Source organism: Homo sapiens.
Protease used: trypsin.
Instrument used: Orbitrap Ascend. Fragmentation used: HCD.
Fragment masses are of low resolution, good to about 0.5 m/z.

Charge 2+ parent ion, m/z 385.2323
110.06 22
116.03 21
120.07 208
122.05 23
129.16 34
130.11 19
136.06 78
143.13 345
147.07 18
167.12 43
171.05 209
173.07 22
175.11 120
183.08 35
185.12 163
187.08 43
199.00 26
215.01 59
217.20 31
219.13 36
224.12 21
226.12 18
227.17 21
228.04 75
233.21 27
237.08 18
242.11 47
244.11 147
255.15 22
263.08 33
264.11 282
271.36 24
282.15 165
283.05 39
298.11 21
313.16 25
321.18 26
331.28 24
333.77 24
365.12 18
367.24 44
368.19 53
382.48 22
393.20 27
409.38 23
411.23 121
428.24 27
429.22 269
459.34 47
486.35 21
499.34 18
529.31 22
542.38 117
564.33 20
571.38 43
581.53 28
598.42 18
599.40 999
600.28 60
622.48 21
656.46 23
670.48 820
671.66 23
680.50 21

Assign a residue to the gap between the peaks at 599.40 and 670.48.
The spacing of 71.08 matches alanine (A), whose residue mass is 71.04.

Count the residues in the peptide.
The peptide is 7 residues long.

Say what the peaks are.
120.07: immonium F
143.13: a2
167.12: y1-H2O
171.05: b2
185.12: y1
228.04: b3
264.11: y2-H2O
282.15: y2
411.23: y3-H2O
429.22: y3
542.38: y4
599.40: y5
600.28: y5 iso1
670.48: y6
671.66: y6 iso1

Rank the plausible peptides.
VAGIFPR[Label:13C(6)15N(4)]
Conf.: 0.99